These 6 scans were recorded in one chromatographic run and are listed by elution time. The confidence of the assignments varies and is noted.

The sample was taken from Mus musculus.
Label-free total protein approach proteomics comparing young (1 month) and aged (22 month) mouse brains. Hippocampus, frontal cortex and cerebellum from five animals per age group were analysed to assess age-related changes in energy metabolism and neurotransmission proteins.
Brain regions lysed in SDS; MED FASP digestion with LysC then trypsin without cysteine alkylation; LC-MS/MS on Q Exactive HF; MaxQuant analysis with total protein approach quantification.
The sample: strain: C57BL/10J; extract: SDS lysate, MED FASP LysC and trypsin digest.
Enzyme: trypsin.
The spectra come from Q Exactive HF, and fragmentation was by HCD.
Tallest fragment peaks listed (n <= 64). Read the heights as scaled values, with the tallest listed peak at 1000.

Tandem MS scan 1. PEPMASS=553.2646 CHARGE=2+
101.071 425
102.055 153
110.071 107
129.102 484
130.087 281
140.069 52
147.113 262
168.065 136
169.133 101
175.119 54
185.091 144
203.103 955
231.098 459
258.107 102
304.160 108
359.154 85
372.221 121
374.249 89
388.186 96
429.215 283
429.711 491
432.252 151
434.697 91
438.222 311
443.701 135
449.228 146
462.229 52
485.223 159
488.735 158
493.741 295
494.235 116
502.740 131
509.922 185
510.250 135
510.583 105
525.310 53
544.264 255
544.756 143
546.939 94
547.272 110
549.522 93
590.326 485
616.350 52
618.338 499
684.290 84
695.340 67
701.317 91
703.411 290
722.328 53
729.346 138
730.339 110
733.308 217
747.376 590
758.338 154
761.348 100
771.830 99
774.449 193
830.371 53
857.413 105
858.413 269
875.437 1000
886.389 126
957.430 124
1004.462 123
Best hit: TEQEWREK (prob. 0.90)
Monoisotopic mass: 1104.5200 Da
Taxon: Mus musculus
Precursor neutral mass: 1104.515 Da
Order not shown by the fragments: none
Interpreted peaks:
- 147.113: y1
- 432.252: y3
- 618.338: y4
- 747.376: y5
- 875.437: y6
- 438.222: y6++
- 1004.462: y7
- 502.740: y7++
- 231.098: b2
- 359.154: b3
- 830.371: b6
- 129.102: y1-H2O
- 130.087: y1-NH3
- 730.339: y5-NH3
- 857.413: y6-H2O
- 858.413: y6-NH3
- 429.215: y6-H2O++
- 429.711: y6-NH3++
- 493.741: y7-H2O++
- 494.235: y7-NH3++
- 203.103: a2
- 544.264: precursor-H2O++
- 544.756: precursor-NH3++
- 258.107: EQ internal
- 101.071: immonium Q
- 102.055: immonium E

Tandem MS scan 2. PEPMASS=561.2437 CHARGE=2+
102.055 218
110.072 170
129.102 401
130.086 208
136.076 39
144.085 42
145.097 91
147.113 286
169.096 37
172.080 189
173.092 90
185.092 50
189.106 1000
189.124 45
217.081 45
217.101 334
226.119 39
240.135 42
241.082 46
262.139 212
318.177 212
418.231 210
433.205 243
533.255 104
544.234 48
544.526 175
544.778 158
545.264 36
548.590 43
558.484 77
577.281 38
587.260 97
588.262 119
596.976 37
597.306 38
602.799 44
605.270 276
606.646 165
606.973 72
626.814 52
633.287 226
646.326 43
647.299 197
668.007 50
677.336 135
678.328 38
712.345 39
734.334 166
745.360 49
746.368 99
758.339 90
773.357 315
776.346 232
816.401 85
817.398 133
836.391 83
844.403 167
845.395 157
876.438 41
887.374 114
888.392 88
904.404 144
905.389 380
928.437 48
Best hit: CLEENN(deam)GVDK (prob. 0.98)
Monoisotopic mass: 1120.4707 Da
Precursor neutral mass: 1120.473 Da
Order not shown by the fragments: C1-L2, G7-V8
Interpreted peaks:
- 147.113: y1
- 262.139: y2
- 418.231: y4
- 533.255: y5
- 647.299: y6
- 776.346: y7
- 905.389: y8
- 217.101: b2
- 129.102: y1-H2O
- 130.086: y1-NH3
- 758.339: y7-H2O
- 887.374: y8-H2O
- 189.106: a2
- 102.055: immonium E

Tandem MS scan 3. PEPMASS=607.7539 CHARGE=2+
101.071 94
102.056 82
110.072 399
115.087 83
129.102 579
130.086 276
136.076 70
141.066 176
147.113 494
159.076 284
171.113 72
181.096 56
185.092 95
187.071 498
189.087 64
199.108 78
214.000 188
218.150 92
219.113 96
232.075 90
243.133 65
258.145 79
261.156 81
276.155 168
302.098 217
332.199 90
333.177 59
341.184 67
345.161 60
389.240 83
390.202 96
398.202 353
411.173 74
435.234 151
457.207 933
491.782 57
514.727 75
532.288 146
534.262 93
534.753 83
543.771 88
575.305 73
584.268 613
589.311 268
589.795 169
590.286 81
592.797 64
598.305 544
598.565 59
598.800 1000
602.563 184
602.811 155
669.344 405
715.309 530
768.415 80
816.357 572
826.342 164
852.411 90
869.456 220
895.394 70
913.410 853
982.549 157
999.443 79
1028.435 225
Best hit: ADDPTMGEGPD(-h2o)K (prob. 0.85); or something else (prob. 0.15)
Monoisotopic mass: 1213.4921 Da
Taxon: Mus musculus
Precursor neutral mass: 1213.493 Da
Order not shown by the fragments: A1-D2, G7-E8, P10-D11
Interpreted peaks:
- 147.113: y1
- 341.184: y3
- 398.202: y4
- 584.268: y6
- 715.309: y7
- 816.357: y8
- 913.410: y9
- 457.207: y9++
- 1028.435: y10
- 514.727: y10++
- 187.071: b2
- 302.098: b3
- 129.102: y1-H2O
- 130.086: y1-NH3
- 895.394: y9-H2O
- 159.076: a2
- 171.113: PT-CO internal
- 181.096: PT-H2O internal
- 199.108: PT internal
- 102.056: immonium E

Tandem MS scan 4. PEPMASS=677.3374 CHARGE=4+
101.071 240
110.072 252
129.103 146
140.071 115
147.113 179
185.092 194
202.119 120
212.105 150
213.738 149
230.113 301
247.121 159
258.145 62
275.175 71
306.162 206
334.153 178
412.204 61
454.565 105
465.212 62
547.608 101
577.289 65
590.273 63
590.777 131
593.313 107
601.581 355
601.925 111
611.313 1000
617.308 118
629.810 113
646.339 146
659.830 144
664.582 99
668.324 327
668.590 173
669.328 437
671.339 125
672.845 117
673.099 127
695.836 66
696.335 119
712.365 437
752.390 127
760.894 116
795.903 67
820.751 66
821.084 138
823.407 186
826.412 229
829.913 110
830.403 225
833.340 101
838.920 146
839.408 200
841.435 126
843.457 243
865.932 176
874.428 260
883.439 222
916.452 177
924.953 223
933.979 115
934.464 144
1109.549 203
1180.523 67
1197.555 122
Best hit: QTPGDRQYNHPILSSATQTPTHEK (prob. 0.90)
Monoisotopic mass: 2705.3158 Da
Taxon: Mus musculus
Precursor neutral mass: 2705.320 Da
Order not shown by the fragments: Q1-T2, P3-H10, P11-L13, S14-A16, T17-Q18, P20-E23
Interpreted peaks:
- 147.113: y1
- 611.313: y5
- 306.162: y5++
- 712.365: y6
- 826.412: y22+++
- 230.113: b2
- 1197.555: b10
- 760.894: b13++
- 883.439: b16++
- 129.103: y1-H2O
- 258.145: y2-H2O
- 412.204: y7-NH3++
- 212.105: b2-H2O
- 465.212: b8-NH3++
- 1180.523: b10-NH3
- 590.273: b10-H2O++
- 695.836: b12-NH3++
- 838.920: b15-H2O++
- 839.408: b15-NH3++
- 874.428: b16-H2O++
- 924.953: b17-H2O++
- 101.071: a1
- 202.119: a2
- 110.072: immonium H

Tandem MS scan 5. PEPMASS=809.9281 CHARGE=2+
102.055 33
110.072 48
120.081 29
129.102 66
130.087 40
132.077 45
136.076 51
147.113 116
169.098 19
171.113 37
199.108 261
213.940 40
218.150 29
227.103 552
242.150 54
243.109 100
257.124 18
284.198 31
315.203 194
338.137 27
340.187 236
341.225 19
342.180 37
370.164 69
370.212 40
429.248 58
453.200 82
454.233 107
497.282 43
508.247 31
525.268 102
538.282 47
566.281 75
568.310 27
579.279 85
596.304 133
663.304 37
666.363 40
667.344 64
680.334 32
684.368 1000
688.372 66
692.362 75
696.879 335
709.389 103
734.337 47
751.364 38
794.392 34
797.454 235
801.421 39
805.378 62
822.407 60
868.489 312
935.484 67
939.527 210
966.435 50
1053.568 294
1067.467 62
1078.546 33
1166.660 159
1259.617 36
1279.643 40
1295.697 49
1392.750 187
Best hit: PEPELNAAIPSANPAK (prob. 0.99)
Monoisotopic mass: 1617.8362 Da
Taxon: Mus musculus
Precursor neutral mass: 1617.842 Da
Order not shown by the fragments: P1-E2, P10-A12
Interpreted peaks:
- 147.113: y1
- 218.150: y2
- 315.203: y3
- 429.248: y4
- 684.368: y7
- 797.454: y8
- 868.489: y9
- 939.527: y10
- 1053.568: y11
- 1166.660: y12
- 1295.697: y13
- 1392.750: y14
- 696.879: y14++
- 227.103: b2
- 453.200: b4
- 566.281: b5
- 751.364: b7
- 822.407: b8
- 935.484: b9
- 129.102: y1-H2O
- 130.087: y1-NH3
- 666.363: y7-H2O
- 667.344: y7-NH3
- 688.372: y14-NH3++
- 663.304: b6-NH3
- 734.337: b7-NH3
- 805.378: b8-NH3
- 199.108: a2
- 801.421: precursor-NH3++
- 169.098: PA internal
- 257.124: NAA internal
- 340.187: PEL internal
- 454.233: PELN internal
- 525.268: PELNA internal
- 596.304: PELNAA internal
- 102.055: immonium E

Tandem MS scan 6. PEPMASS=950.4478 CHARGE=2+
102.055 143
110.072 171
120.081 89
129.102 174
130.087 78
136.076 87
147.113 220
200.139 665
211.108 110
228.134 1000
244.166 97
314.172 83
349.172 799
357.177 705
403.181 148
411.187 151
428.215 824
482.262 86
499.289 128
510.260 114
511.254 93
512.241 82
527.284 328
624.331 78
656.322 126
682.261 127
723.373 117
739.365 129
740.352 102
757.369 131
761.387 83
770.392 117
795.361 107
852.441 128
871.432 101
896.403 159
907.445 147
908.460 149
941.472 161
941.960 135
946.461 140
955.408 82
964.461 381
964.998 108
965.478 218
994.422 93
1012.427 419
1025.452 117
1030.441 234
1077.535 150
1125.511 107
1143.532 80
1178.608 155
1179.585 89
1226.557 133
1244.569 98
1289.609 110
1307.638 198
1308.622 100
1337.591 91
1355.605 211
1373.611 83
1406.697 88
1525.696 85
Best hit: NLEAVETLGSTSTIC(diox)SDK (prob. 0.80); or something else (prob. 0.20)
Precursor neutral mass: 1898.881 Da
Interpreted peaks:
- 147.113: y1
- 349.172: y3
- 1030.441: y10
- 1244.569: y12
- 1373.611: y13
- 228.134: b2
- 357.177: b3
- 428.215: b4
- 527.284: b5
- 656.322: b6
- 757.369: b7
- 129.102: y1-H2O
- 130.087: y1-NH3
- 955.408: y9-H2O
- 1012.427: y10-H2O
- 1125.511: y11-H2O
- 1226.557: y12-H2O
- 1355.605: y13-H2O
- 1525.696: y15-H2O
- 211.108: b2-NH3
- 411.187: b4-NH3
- 510.260: b5-NH3
- 739.365: b7-H2O
- 740.352: b7-NH3
- 852.441: b8-H2O
- 200.139: a2
- 499.289: a5
- 314.172: LEA internal
- 102.055: immonium E